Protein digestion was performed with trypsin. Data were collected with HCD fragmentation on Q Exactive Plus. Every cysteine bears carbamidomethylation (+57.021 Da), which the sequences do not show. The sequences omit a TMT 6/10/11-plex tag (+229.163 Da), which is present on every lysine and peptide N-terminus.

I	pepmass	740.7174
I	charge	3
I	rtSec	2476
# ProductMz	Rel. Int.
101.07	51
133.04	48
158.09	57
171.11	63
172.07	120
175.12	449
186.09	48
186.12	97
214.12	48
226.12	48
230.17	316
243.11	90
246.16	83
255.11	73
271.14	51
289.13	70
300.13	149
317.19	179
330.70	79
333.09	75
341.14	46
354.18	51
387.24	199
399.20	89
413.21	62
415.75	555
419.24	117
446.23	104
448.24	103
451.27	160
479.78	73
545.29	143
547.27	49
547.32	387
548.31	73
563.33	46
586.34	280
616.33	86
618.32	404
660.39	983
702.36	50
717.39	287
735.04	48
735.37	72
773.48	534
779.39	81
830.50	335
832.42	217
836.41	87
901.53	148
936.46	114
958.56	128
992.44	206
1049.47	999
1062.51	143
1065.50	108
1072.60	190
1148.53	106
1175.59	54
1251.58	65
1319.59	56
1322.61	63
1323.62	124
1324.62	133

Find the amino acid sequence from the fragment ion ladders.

Precursor record: m/z 740.7174 | charge 3+ | neutral mass 2219.130 Da.

Here is the y series, read from the C-terminus and starting from water plus a proton (19.018):
y1 175.12: +156.10 = R
y2 246.16: +71.04 = A
y3 317.19: +71.03 = A
y4 446.23: +129.04 = E
y6 618.32: +172.09 = a gap that may be A + T (this step gives no order)
y7 717.39: +99.07 = V
y8 832.42: +115.03 = D
y9 992.44: +160.02 = C(+57.02)
y10 1049.47: +57.03 = G
y11 1148.53: +99.06 = V
y13 1319.59: +171.06 = a gap that may be G + N (this step gives no order)
Step from the final y ion to the whole peptide (MH+): 900.55 = a gap, not read here

Series: b; read from: N-terminus; start: a proton (1.007):
b2 448.24: +447.23 = a gap that may be A + M(+15.99), or M + S, after taking off the terminal +229.16 (this step gives no order)
b4 660.39: +212.15 = a gap that may be L/I + V (this step gives no order)
b5 773.48: +113.09 = L/I
b6 830.50: +57.02 = G
b7 901.53: +71.03 = A
b8 958.56: +57.03 = G
b9 1072.60: +114.04 = N

What the steps support is {447.23}{212.15}LGAGNVGCDV{172.09}EAAR; they leave the rest open. L = Leu or Ile.

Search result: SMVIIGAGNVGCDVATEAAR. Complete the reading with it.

447.23 Da is [TMT6plex]-SM, whose residues add up to 447.235.
212.15 Da is VI, whose residues add up to 212.152.
172.09 Da is AT, whose residues add up to 172.085.
Total: 2219.124 Da calculated, 2219.130 Da from the precursor.

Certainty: confident
Labelled peaks:
m/z 1049.47: y10
m/z 660.39: b4
m/z 773.48: b5
m/z 175.12: y1
m/z 618.32: y6
m/z 830.50: b6
m/z 230.17: cleaved tag
m/z 717.39: y7
m/z 832.42: y8
m/z 992.44: y9
m/z 1072.60: b9
m/z 317.19: y3
m/z 300.13: int GAGN
m/z 901.53: b7
m/z 958.56: b8
m/z 172.07: int GN
m/z 1148.53: y11
m/z 446.23: y4
m/z 448.24: b2
m/z 186.12: int NV-CO
m/z 243.11: int AGN
m/z 246.16: y2
m/z 333.09: int GCD
m/z 735.37: p-NH3^3+ iso1
m/z 171.11: int IG
m/z 158.09: y1-NH3
m/z 1319.59: y13
m/z 271.14: int GNV
m/z 186.09: int GAG
m/z 735.04: p-NH3^3+
m/z 214.12: int NV
m/z 133.04: imm C(cam)
Probable co-eluting peptide: WEAYGPELMR, charge 2, m/z 740.88; its peaks: y3 419.24, b2 545.29, b3 616.33, y6 702.36, b4 779.39, b5 836.41, y8 936.46, b7 1062.51, y9 1065.50, b8 1175.59